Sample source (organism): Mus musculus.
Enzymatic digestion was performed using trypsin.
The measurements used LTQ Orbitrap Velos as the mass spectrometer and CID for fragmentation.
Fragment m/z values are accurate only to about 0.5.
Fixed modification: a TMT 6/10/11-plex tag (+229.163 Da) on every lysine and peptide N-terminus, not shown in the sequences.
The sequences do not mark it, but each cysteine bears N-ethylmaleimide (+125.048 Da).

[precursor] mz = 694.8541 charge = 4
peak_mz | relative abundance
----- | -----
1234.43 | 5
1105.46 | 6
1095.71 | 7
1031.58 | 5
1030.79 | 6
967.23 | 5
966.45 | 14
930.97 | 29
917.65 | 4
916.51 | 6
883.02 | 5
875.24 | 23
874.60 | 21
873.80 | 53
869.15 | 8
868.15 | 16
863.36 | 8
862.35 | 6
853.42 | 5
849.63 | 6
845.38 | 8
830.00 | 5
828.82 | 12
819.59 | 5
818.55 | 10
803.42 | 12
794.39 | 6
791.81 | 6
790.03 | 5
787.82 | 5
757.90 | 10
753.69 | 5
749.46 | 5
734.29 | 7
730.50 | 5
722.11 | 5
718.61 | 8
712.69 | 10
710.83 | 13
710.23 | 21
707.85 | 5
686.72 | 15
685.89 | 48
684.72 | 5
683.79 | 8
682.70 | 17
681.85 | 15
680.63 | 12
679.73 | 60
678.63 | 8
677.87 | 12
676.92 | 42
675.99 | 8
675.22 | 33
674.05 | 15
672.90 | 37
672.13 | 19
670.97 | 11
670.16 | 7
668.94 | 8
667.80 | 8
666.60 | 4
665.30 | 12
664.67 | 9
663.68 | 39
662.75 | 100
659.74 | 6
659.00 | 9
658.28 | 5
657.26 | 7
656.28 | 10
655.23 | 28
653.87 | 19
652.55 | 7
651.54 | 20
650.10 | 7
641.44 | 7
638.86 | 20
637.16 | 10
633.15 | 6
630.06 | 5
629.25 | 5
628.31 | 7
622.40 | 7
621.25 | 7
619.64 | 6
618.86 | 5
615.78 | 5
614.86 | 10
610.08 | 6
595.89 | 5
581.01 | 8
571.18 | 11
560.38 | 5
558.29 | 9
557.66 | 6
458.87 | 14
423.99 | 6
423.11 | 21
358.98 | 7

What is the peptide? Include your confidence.
KEEAPQSEGTRLEECHHGR [0.99]

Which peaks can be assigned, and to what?
y5 (734.29), y6 (863.36), y8 (1105.46), y11²⁺ (710.23), y13²⁺ (818.55), y15²⁺ (930.97), y16²⁺ (966.45), b4 (916.51), b4²⁺ (458.87), b7²⁺ (614.86), b8²⁺ (679.73), b11³⁺ (558.29), y10-H2O²⁺ (672.90), b13³⁺ or y16-H2O³⁺ (638.86), y10²⁺ or b14³⁺ (681.85), b3 or y6-H2O (845.38), b4 M+1 (917.65)